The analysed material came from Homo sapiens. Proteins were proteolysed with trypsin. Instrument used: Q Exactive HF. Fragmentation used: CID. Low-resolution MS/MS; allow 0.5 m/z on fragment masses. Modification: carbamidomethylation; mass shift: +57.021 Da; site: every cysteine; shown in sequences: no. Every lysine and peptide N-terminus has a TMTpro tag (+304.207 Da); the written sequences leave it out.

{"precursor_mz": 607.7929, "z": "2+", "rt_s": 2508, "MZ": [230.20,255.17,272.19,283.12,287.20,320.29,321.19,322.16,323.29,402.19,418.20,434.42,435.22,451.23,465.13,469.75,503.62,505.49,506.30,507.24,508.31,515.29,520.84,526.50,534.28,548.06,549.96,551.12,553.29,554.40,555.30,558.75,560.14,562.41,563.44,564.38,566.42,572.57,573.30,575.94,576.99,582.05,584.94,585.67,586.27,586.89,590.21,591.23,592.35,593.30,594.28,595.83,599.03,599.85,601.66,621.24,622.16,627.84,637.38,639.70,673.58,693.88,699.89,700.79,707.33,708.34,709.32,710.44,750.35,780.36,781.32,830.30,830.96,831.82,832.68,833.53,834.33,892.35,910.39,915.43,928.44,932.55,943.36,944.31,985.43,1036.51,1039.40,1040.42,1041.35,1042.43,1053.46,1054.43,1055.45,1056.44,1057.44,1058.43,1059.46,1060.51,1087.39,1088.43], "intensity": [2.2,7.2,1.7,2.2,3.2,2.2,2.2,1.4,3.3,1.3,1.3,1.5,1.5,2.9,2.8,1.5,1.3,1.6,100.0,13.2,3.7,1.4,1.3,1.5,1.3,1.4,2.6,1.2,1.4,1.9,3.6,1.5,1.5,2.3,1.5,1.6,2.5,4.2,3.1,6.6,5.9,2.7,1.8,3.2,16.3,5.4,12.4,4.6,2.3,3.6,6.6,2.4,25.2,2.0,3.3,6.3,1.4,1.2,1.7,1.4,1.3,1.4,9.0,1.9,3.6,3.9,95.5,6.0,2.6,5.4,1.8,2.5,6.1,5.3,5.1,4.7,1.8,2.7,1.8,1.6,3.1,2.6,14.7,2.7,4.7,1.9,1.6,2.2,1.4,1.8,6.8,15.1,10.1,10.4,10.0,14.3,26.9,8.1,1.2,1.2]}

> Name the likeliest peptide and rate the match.
CEDAYPR
Confidence in the match: 99%
Not ruled out: none close

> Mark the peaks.
m/z 255.17: y_2-17
m/z 506.30: y_4
m/z 507.24: y_4 M+1
m/z 594.28: b_2
m/z 599.03: parent-18^2+
m/z 621.24: y_5
m/z 622.16: y_5 M+1
m/z 709.32: b_3
m/z 710.44: b_3 M+1
m/z 750.35: y_6
m/z 780.36: b_4
m/z 781.32: b_4 M+1
m/z 943.36: b_5
m/z 944.31: b_5 M+1
m/z 1040.42: b_6
m/z 1041.35: b_6 M+1

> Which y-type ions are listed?
y4, y5 and y6.

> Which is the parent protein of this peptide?
Kallikrein-5 (KLK5, Q9Y337), residues 217 to 223.

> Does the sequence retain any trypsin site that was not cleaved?
Missed cleavages: none.

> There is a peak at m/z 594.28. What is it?
What appears at m/z 594.28 is b_2, namely the first 2 residues (CE), charge 1+.